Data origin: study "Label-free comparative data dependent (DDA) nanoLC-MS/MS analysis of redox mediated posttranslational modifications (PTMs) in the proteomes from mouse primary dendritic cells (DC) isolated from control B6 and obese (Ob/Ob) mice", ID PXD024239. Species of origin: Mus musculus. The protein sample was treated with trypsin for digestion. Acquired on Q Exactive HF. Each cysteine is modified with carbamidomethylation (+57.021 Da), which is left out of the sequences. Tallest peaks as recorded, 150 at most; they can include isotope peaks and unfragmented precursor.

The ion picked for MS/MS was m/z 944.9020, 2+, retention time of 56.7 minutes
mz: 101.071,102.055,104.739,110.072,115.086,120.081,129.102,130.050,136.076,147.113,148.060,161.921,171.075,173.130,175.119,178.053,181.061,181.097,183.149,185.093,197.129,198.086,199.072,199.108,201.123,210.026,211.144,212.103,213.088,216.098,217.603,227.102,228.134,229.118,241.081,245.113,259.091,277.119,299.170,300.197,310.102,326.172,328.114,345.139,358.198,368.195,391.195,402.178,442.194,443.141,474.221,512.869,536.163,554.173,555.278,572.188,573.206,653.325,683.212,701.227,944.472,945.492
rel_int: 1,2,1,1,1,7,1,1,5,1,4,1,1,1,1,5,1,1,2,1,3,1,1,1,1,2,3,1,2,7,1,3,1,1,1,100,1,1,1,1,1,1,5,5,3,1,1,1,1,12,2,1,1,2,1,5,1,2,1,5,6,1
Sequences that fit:
1) SQEPLPDDDEEFELPE, probability 90%
PTMs: none | Chemical formula: C81H117N17O35 | Monoisotopic mass: 1887.7898 Da | Error: -0.2 ppm | Explained intensity: 77% | Cleavages seen: 7 of 15 | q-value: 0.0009 | Protein match: Pre-mRNA-processing-splicing factor 8 (Prpf8, Q99PV0) | Position in protein: 367-382 | Organism: Mus musculus | Specificity: one end was not made by the enzyme
Peak annotations:
imm Q	101.071
imm E	102.055
imm F	120.081
y1-H2O	130.050
y1	148.060
int(PL-CO)	183.149
int(PD-CO)	185.093
b2-H2O	198.086
b2-NH3	199.072
int(PL)	211.144
int(PD)	213.088
b2	216.098
y2-H2O	227.102
int(EE-H2O)	241.081
y2	245.113
int(EE)	259.091
int(EF)	277.119
int(LPD)	326.172
b3-NH3	328.114
b3	345.139
y3	358.198
b4	442.194
int(PDDD)	443.141
b5	555.278
int(PDDDE)	572.188
int(PDDDEE)	701.227